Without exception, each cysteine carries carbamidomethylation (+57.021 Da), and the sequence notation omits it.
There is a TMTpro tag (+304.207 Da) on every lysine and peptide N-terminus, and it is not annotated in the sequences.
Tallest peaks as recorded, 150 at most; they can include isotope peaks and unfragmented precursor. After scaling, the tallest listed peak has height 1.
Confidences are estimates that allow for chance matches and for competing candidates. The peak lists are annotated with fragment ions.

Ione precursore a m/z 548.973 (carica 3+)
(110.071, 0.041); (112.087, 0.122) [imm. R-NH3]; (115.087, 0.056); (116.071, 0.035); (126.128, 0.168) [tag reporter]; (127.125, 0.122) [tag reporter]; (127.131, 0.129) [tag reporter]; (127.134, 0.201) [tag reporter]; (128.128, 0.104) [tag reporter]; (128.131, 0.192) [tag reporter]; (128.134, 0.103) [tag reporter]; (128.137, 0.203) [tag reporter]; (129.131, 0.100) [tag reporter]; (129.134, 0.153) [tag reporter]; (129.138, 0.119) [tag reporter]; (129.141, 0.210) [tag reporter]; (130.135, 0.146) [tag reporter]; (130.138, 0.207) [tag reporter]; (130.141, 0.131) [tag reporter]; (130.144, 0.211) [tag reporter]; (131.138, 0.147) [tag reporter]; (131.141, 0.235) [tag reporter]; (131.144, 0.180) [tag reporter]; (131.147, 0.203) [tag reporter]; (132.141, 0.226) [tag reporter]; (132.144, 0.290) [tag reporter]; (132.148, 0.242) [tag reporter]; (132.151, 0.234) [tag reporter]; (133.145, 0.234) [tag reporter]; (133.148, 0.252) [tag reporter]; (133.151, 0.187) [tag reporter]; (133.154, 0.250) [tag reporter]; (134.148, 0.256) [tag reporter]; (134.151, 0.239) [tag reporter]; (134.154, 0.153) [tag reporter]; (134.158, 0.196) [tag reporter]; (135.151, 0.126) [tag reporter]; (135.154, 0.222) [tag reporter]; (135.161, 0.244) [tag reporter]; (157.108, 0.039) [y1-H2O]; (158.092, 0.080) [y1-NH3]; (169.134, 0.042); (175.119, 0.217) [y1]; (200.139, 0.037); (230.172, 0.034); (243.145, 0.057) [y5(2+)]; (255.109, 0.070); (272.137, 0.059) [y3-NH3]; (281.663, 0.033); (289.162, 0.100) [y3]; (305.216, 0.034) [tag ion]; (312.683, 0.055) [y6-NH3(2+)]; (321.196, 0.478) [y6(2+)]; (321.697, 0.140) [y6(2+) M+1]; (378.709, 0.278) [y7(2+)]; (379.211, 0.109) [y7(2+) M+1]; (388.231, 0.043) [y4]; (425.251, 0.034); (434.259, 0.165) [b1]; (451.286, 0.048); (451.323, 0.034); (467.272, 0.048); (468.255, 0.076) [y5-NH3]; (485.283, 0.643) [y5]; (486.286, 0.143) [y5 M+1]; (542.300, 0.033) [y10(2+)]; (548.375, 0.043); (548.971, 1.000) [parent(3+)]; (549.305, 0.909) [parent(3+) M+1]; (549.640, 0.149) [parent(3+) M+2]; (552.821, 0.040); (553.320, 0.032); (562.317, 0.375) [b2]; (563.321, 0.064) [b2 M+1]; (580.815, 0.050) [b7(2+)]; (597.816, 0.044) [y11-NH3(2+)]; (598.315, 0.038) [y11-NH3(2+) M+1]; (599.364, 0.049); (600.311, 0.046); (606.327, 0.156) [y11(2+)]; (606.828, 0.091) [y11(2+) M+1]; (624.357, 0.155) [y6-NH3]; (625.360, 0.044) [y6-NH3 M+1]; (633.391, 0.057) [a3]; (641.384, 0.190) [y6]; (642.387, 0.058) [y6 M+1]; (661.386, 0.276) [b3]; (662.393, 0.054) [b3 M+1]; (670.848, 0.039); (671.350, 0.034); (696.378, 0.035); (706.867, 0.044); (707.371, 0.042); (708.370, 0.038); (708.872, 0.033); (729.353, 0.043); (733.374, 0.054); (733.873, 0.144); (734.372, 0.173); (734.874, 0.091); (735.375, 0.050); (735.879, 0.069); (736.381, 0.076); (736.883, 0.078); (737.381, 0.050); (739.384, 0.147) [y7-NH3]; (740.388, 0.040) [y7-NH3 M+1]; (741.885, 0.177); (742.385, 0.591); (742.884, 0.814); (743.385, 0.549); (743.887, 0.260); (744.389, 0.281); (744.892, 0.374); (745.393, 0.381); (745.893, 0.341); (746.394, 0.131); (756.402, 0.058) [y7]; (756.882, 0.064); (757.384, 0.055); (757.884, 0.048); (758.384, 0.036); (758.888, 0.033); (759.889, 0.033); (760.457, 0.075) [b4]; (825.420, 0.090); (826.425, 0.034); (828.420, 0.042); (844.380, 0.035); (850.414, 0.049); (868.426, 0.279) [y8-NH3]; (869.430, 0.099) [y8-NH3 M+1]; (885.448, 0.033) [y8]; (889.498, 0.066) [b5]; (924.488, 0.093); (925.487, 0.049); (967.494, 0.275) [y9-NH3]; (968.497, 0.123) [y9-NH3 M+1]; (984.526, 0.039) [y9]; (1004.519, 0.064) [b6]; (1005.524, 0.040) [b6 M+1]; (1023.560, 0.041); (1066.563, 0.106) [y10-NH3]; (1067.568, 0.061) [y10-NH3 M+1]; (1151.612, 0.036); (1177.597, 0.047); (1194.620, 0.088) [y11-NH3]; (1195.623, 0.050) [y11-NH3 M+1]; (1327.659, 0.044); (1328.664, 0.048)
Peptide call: EQVVEDRPVGGR
Certainty: 99%
Chemical formula: C63[13C]7H118N20[15N]2O23 | Protein: Golgi membrane protein 1 (GOLM1, Q8NBJ4) | Protein's organism: Homo sapiens | Observed mass: 1643.897 Da

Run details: Origin (species): Homo sapiens. Experimental condition: material: cells. Protease used: trypsin. Note that fragmentation was by HCD.